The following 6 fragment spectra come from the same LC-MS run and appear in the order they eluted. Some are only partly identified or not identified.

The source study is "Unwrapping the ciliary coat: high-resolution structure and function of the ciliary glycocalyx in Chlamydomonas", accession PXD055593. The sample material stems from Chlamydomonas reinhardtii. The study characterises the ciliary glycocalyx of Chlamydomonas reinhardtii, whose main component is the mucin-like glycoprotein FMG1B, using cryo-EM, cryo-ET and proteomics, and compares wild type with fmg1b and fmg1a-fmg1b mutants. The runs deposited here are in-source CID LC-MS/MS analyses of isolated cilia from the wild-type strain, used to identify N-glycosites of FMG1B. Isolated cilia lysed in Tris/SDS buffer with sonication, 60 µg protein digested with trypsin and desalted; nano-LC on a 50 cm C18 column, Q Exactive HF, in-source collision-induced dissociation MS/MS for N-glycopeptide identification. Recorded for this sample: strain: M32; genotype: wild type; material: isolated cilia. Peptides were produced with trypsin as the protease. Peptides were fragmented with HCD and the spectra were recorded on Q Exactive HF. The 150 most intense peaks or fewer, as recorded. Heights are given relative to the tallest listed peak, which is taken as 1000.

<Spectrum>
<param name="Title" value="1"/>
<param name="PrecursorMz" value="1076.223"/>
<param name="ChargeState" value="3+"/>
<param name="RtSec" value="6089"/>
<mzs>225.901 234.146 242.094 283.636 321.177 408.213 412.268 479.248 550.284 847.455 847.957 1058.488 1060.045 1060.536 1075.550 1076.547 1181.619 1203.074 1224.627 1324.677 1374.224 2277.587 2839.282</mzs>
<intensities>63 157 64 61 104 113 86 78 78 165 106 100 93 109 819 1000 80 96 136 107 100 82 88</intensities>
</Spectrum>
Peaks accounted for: 234.15 [y2], 321.18 [y3], 408.21 [y4], 479.25 [y5], 550.28 [y6], 412.27 [b4], 1224.63 [b13], 847.46 [b17(2+)], 1060.05 [b21(2+)], 1181.62 [b24(2+)], 1374.22 [b29(2+)], 847.96 [b17(2+) M+1]
Rank 1: AALRPAGASTNVDEALRPQEATAAATAAAASSSK at M+1, probability 90%

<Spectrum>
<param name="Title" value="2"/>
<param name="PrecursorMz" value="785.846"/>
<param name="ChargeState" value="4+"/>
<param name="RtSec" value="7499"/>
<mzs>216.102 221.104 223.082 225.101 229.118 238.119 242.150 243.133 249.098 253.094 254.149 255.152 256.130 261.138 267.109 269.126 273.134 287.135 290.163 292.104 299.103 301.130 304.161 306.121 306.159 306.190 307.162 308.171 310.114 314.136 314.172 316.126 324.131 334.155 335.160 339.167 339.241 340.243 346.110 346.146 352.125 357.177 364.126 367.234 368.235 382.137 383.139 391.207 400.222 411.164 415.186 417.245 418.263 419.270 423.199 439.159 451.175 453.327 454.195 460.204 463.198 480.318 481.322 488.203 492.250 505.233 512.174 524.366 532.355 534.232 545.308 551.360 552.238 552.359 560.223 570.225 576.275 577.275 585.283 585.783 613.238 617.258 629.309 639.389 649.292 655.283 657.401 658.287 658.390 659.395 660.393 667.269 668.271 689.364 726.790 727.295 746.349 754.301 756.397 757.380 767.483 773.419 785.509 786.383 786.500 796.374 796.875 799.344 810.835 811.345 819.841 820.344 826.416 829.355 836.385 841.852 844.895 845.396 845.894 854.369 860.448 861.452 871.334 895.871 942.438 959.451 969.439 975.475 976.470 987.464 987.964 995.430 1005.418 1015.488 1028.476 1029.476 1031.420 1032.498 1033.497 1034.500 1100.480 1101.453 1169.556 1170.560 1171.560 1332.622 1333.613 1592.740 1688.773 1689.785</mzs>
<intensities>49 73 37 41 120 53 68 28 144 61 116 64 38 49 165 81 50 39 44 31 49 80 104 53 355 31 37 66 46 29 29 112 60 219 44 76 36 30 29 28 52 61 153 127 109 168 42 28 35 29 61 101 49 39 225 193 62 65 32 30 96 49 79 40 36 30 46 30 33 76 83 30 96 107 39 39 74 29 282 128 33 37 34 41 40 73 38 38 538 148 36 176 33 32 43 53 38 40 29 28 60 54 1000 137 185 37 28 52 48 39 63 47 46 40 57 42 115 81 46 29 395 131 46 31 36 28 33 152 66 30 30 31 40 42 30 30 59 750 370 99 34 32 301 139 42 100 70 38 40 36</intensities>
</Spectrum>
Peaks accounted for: 304.16 [y2], 417.25 [y3], 545.31 [y4], 658.39 [y5], 773.42 [y6], 860.45 [y7], 975.48 [y8], 1032.50 [y9], 1169.56 [y10], 585.28 [y10(2+)], 1332.62 [y11], 796.37 [y14(2+)], 1688.77 [y15], 844.90 [y15(2+)], 987.46 [y18(2+)], 334.16 [b2], 463.20 [b3], 726.79 [b12(2+)], 287.14 [y2-NH3], 400.22 [y3-NH3], 756.40 [y6-NH3], 576.28 [y10-H2O(2+)], 836.39 [y15-NH3(2+)], 895.87 [b16-H2O(2+)], 306.16 [a2], 229.12 [EV internal], 238.12 [PTG-H2O internal], 242.15 [LQ internal], 243.13 [LE internal], 249.10 [EH-H2O internal], 256.13 [PTG internal], 267.11 [EH internal], 273.13 [YH-CO internal], 301.13 [YH internal], 306.12 [EHG-H2O internal], 308.17 [HGI internal], 310.11 [HGD internal], 314.14 [DPT internal], 324.13 [EHG internal], 357.18 [DLQ internal], 423.20 [HGID internal], 307.16 [a2 M+1], 335.16 [b2 M+1], 585.78 [y10(2+) M+1], 659.40 [y5 M+1], 660.39 [y5 M+2], 727.30 [b12(2+) M+1], 796.88 [y14(2+) M+1], 845.40 [y15(2+) M+1], 845.89 [y15(2+) M+2], 861.45 [y7 M+1], 976.47 [y8 M+1], 987.96 [y18(2+) M+1], 1033.50 [y9 M+1], 1034.50 [y9 M+2], 1170.56 [y10 M+1], 1171.56 [y10 M+2], 1689.79 [y15 M+1]
Rank 1: FWEVVSDEHGIDPTGTYHGDSDLQLER plus a calcium ion in place of two protons (+37.947 Da), site not determined, probability 90%

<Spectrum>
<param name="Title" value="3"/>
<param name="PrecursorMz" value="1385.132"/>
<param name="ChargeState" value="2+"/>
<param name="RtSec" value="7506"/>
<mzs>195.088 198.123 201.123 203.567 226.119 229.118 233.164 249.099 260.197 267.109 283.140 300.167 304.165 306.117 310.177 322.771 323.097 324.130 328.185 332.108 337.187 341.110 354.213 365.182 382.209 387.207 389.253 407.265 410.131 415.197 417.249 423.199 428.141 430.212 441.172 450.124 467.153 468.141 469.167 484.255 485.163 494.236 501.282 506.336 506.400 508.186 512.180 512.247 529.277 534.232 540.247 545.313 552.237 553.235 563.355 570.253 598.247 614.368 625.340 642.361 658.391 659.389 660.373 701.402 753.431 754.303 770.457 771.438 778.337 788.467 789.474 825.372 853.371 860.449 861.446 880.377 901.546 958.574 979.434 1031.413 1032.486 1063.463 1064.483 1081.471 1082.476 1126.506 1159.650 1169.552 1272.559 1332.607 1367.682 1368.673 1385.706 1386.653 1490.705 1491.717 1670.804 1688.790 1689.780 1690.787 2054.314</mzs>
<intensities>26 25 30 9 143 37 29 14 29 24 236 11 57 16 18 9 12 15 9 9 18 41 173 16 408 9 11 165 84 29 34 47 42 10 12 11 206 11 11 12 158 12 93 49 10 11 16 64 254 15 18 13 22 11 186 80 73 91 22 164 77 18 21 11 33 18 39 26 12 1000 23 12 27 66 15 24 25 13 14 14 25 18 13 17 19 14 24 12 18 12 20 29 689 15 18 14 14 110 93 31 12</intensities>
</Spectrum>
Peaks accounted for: 304.17 [y2], 417.25 [y3], 545.31 [y4], 658.39 [y5], 860.45 [y7], 1032.49 [y9], 1169.55 [y10], 1332.61 [y11], 1490.71 [y13], 1688.79 [y15], 229.12 [b2], 328.19 [b3], 853.37 [b8], 1081.47 [b10], 1670.80 [y15-H2O], 310.18 [b3-H2O], 778.34 [b7-H2O], 1063.46 [b10-H2O], 201.12 [a2], 825.37 [a8], 659.39 [y5 M+1], 861.45 [y7 M+1], 1082.48 [b10 M+1], 1491.72 [y13 M+1], 1689.78 [y15 M+1], 1690.79 [y15 M+2]
Rank 1: EVVSDEHGIDPTGTYHGDSDLQLER, probability 90%

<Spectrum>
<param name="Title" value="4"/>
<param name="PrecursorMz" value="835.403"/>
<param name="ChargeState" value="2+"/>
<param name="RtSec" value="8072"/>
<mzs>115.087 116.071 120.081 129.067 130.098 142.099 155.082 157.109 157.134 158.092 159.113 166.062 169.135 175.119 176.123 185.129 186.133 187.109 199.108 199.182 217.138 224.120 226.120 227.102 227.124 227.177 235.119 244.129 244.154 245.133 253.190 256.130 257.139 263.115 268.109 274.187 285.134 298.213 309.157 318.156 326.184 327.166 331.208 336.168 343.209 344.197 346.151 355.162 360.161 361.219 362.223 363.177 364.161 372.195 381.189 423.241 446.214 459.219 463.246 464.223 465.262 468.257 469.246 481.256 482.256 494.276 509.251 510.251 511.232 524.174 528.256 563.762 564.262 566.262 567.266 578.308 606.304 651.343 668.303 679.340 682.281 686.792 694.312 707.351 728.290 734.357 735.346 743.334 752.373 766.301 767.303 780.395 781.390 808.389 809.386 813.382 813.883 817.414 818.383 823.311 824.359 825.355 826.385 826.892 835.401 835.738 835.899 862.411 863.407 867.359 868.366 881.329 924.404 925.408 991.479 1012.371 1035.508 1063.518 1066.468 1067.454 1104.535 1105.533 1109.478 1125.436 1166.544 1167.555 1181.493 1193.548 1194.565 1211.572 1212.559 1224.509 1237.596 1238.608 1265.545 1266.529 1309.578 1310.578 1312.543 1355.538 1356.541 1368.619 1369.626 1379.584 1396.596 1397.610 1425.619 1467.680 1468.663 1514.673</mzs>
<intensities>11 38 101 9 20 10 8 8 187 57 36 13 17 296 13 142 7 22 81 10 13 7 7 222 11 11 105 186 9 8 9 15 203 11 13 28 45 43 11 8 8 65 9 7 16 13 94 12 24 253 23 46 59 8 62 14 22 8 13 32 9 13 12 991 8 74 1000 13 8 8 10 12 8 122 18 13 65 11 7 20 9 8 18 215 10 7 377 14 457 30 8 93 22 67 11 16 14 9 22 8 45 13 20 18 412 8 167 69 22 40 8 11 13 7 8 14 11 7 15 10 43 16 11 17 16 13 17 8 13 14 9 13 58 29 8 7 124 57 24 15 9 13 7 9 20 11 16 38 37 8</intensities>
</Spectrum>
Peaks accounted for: 175.12 [y1], 274.19 [y2], 361.22 [y3], 862.41 [y8], 1104.54 [y10], 686.79 [y12(2+)], 743.33 [y13(2+)], 185.13 [b2], 298.21 [b3], 566.26 [b5], 679.34 [b6], 808.39 [b7], 1063.52 [b10], 1309.58 [b12], 157.11 [y1-H2O], 158.09 [y1-NH3], 343.21 [y3-H2O], 344.20 [y3-NH3], 459.22 [y4-NH3], 1224.51 [y11-NH3], 157.13 [a2], 780.40 [a7], 835.40 [parent(2+)], 256.13 [PGT internal], 176.12 [y1 M+1], 186.13 [b2 M+1], 362.22 [y3 M+1], 567.27 [b5 M+1], 809.39 [b7 M+1], 835.90 [parent(2+) M+1], 863.41 [y8 M+1], 1105.53 [y10 M+1], 1310.58 [b12 M+1]
Rank 1: AILMDLEPGTMDSVR, carrying a sodium ion in place of a proton (+21.982 Da) at an undetermined site, probability 90%

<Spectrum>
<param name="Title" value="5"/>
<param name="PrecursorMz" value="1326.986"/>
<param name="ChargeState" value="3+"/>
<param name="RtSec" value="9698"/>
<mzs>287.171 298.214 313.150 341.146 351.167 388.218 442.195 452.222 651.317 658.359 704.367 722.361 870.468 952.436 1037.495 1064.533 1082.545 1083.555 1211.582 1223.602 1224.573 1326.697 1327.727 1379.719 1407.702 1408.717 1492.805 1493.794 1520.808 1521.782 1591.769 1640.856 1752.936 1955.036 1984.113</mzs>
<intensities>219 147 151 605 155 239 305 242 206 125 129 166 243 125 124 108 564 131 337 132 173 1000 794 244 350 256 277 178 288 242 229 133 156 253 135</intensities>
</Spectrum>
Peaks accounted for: 351.17 [y3], 452.22 [y4], 651.32 [y6], 722.36 [y7], 298.21 [b3], 870.47 [b8], 1082.55 [b10], 1211.58 [b11], 1407.70 [b13], 704.37 [b13(2+)], 1520.81 [b14], 287.17 [y3-CH4SO], 388.22 [y4-CH4SO], 658.36 [y7-CH4SO], 1037.50 [y10-CH4SO], 1591.77 [y15-CH4SO], 1064.53 [b10-H2O], 1379.72 [a13], 1492.81 [a14], 313.15 [PSQ internal], 341.15 [PGAD internal], 442.20 [PSQE internal], 1083.56 [b10 M+1], 1408.72 [b13 M+1]
Rank 1: ALIEGETRPDEPVLFITTPGADPSQELSEYAAQTM[Oxidation]GK at M+1, probability 80% or ALIEGETRPDEPVLFITTPGADPSQ[Deamidated]ELSEYAAQTM[Oxidation]GK, probability 10%
Either deamidation, or the instrument picked a heavier isotope.

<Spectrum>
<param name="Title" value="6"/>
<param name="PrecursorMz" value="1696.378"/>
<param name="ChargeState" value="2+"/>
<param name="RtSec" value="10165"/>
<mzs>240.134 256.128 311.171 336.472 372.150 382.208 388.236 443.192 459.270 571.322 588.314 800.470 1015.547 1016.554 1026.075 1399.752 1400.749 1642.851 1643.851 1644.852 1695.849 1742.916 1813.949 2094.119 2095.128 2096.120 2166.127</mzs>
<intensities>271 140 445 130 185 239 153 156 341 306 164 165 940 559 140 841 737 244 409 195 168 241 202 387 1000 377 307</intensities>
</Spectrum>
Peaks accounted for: 388.24 [y3], 459.27 [y4], 588.31 [y5], 800.47 [y7], 1015.55 [y10], 1399.75 [y14], 1642.85 [y17], 2094.12 [y22], 240.13 [PAA internal], 311.17 [PAAA internal], 382.21 [PAAAA internal], 1016.55 [y10 M+1], 1400.75 [y14 M+1], 1643.85 [y17 M+1], 1644.85 [y17 M+2], 2095.13 [y22 M+1], 2096.12 [y22 M+2]
Rank 1: AGVSPAAAAGGDAASAAPALAVGADGLVDSGALVEAVNR at M+2, probability 60%